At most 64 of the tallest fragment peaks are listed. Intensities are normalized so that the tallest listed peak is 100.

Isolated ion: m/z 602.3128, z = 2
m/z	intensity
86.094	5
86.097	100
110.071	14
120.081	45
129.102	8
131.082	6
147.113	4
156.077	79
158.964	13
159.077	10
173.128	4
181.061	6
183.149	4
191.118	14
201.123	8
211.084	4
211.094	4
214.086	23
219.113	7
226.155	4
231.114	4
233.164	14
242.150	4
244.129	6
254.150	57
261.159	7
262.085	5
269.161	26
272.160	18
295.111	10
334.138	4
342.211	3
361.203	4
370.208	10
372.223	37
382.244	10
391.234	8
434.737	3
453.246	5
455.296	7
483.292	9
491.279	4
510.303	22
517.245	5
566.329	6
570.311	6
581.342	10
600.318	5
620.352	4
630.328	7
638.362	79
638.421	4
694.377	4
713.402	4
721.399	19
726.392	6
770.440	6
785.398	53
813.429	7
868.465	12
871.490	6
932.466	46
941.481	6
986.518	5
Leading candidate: ASLFM[Oxidation]GAGALLH
Conf.: high, 99%
Could also be: nothing close
Calculated monoisotopic mass: 1202.6118 Da
Cleavages seen: 9 of 11
Species: Nitrososphaera viennensis
Observed mass: 1202.611 Da
Cleavage: one end was not made by the enzyme
Fragment ions: 156.077 -> y1 | 269.161 -> y2 | 382.244 -> y3 | 510.303 -> y5 | 581.342 -> y6 | 638.362 -> y7 | 785.398 -> y8 | 932.466 -> y9 | 159.077 -> b2 | 272.160 -> b3 | 721.399 -> y8-CH4SO | 868.465 -> y9-CH4SO | 254.150 -> b3-H2O | 630.328 -> b7-CH4SO | 131.082 -> a2 | 570.311 -> prec-CH4SO²⁺ | 173.128 -> internal-SL-CO | 201.123 -> internal-SL | 233.164 -> internal-LF-CO | 242.150 -> internal-GAL | 261.159 -> internal-LF | 295.111 -> internal-FM[Oxidation] | 86.097 -> L/I immonium | 110.071 -> H immonium | 120.081 -> F immonium

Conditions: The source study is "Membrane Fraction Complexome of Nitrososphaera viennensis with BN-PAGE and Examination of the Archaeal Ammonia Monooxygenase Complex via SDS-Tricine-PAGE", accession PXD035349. The sample originates from Nitrososphaera viennensis EN76. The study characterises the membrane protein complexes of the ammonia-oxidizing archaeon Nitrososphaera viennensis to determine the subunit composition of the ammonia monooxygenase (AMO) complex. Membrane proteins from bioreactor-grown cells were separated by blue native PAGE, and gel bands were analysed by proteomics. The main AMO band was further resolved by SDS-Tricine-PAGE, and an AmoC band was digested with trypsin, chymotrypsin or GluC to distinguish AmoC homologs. The sample: strain: EN76; material: membrane fraction; medium: freshwater medium with ammonium chloride and pyruvate; setting: continuous bioreactor culture; extract: n-dodecyl-beta-D-maltoside solubilised membrane proteins, gel bands. Peptides were produced with trypsin as the protease. Note that the instrument was Q Exactive HF. Processing: isotope clusters collapsed and converted to charge 1; other peaks left as measured.